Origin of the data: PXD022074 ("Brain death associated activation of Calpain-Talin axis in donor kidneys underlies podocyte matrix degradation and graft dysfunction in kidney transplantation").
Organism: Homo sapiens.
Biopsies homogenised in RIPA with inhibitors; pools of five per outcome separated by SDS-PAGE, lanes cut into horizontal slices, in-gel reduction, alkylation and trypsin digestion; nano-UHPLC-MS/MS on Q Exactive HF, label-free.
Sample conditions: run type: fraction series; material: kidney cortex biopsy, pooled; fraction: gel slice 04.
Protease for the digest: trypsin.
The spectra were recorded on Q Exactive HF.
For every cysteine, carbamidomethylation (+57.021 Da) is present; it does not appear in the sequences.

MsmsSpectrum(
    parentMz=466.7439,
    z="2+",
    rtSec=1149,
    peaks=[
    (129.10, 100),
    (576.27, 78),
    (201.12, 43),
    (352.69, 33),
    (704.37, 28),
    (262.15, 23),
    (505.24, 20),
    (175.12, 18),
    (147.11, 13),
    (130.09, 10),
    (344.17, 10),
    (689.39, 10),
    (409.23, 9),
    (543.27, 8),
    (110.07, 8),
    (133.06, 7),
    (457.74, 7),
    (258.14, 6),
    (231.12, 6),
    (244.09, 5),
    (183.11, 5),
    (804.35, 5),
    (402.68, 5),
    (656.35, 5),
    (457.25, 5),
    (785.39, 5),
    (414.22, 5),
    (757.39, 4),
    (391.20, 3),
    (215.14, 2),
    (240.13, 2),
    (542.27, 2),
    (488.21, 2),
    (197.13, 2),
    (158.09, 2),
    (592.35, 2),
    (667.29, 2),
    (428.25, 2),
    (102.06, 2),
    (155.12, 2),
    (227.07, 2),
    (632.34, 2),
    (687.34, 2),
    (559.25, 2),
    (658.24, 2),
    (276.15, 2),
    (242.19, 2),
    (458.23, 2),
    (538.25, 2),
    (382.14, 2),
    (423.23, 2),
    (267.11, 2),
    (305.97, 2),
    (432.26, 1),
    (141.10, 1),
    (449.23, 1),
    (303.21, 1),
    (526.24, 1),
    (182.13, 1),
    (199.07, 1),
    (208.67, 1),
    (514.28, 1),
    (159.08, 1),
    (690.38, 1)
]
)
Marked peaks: {"576.27": "y5", "201.12": "a2", "352.69": "y6++", "704.37": "y6", "262.15": "y2", "505.24": "y4", "175.12": "y1", "344.17": "y6-NH3++", "409.23": "y7++", "457.74": "p-H2O++", "244.09": "int(NE)", "391.20": "y3", "488.21": "y4-NH3", "158.09": "y1-NH3", "428.25": "b4", "102.06": "imm. E", "687.34": "y6-NH3", "559.25": "y5-NH3", "242.19": "int(LK)", "458.23": "p-NH3++"}
Putative peptide: DLKANESR 99%
Calculated mass: 931.4723 Da
Mass error: +1.0 ppm
Matched intensity: 54%
Cleavages seen: 7 of 7
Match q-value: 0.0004
Protein: Spectrin alpha chain, non-erythrocytic 1 (SPTAN1, Q13813)
Measured neutral mass: 931.473 Da